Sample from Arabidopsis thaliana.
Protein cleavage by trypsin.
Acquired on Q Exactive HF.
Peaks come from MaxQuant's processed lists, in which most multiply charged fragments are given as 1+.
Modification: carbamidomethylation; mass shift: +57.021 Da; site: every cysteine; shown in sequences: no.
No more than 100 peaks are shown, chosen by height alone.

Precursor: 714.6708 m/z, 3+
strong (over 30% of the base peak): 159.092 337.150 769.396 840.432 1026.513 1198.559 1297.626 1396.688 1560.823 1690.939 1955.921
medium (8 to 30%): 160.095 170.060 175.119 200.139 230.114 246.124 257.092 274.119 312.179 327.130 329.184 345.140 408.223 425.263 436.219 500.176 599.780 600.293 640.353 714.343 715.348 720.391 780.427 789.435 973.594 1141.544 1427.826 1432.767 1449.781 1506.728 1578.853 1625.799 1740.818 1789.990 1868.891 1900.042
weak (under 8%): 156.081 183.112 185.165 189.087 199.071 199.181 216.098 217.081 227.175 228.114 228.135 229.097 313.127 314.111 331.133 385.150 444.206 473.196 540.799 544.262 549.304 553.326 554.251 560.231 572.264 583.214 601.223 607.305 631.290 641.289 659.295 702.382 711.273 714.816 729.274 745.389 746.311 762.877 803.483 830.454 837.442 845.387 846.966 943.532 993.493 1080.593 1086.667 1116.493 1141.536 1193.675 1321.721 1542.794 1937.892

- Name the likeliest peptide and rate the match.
  WSGADTQVVGDWAESQLHR [99%]

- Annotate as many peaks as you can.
  imm(W) at 159.09, imm(W) 13C at 160.10, y1 at 175.12, internal DT-CO at 189.09, internal DT-H2O at 199.07, internal QV-CO at 200.14, internal SQ at 216.10, internal DT at 217.08, internal QV at 228.14, internal TQ at 230.11, a2 at 246.12, b2 at 274.12, y2 at 312.18, b3-H2O at 313.13, internal DTQ-H2O at 327.13, internal TQV at 329.18, internal DTQ at 345.14, y3 at 425.26, internal DTQV at 444.21, y4 at 553.33, y10 2+ at 599.78, y5 at 640.35, b7 at 746.31, y13 2+ at 762.88, y6 at 769.40, y7 at 840.43, b8 at 845.39, y8 at 1026.51, b11 at 1116.49, y9 at 1141.54, y10 at 1198.56, y11 at 1297.63, y12 at 1396.69, y14 at 1625.80, y15 at 1740.82, y17 at 1868.89, y18-H2O at 1937.89, y18 at 1955.92

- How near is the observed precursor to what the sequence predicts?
  -1.0 ppm, based on a calculated m/z of 714.6715.

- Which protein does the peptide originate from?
  GYF domain-containing protein (At1g24300, F4I983), residues 1122 to 1140 (other genes whose proteins hold it: 4).